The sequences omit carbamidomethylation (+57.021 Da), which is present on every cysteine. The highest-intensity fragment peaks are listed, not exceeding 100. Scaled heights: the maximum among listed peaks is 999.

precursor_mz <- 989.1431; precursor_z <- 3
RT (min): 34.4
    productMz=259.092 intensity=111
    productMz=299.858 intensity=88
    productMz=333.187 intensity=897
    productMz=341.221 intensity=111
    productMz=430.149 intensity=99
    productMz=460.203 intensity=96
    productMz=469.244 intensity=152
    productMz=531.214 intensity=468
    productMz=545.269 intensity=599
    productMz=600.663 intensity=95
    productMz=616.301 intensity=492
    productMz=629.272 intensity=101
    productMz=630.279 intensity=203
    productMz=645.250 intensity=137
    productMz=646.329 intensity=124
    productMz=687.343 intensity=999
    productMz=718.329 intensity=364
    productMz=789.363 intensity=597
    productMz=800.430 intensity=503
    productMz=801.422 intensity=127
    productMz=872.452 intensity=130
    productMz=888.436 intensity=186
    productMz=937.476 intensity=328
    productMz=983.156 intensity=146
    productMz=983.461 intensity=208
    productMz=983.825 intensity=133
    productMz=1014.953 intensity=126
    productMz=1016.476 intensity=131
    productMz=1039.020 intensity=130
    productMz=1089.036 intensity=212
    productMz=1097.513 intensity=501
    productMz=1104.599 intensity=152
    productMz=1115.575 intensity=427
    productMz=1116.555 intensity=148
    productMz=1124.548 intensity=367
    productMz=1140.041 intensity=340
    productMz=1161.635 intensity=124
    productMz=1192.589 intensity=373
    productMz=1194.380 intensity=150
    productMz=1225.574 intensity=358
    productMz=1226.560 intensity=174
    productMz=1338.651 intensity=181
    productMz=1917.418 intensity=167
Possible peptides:
1. GFFTQHAVQVFN[Deamidated]SYIQCHLAAPDGTR (confidence 0.80)
2. GFFTQHAVQVFNSYIQCHLAAPDGTR picked at isotope +1 (confidence 0.10)
3. GFFTQHAVQ[Deamidated]VFNSYIQCHLAAPDGTR (confidence 0.05)
Protein: Exportin-4 (XPO4, Q9C0E2) | Species: Homo sapiens | Precursor neutral mass: 2964.407 Da
Fragment annotation (first sequence): 333.187 [y3+], 545.269 [y5+], 616.301 [y6+], 687.343 [y7+], 800.430 [y8+], 937.476 [y9+], 469.244 [y9++], 1097.513 [y10+], 1225.574 [y11+], 1338.651 [y12+], 1089.036 [y19++], 1124.548 [y20++], 718.329 [b6+], 789.363 [b7+], 888.436 [b8+], 1016.476 [b9+], 1115.575 [b10+], 1014.953 [b17++], 1140.041 [b19++], 983.156 [precursor-H2O+++], 983.461 [precursor-NH3+++]

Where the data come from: The material is from Homo sapiens. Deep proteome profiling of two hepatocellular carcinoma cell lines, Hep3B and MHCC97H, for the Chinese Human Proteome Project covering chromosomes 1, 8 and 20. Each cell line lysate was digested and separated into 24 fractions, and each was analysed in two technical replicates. Recorded for this sample: run type: fraction series; strain: Hep3B; material: cells; health: hepatocellular carcinoma; method: Q Exactive, data-dependent LC-MS/MS; fraction: fraction 23. Which fragmentation method? HCD.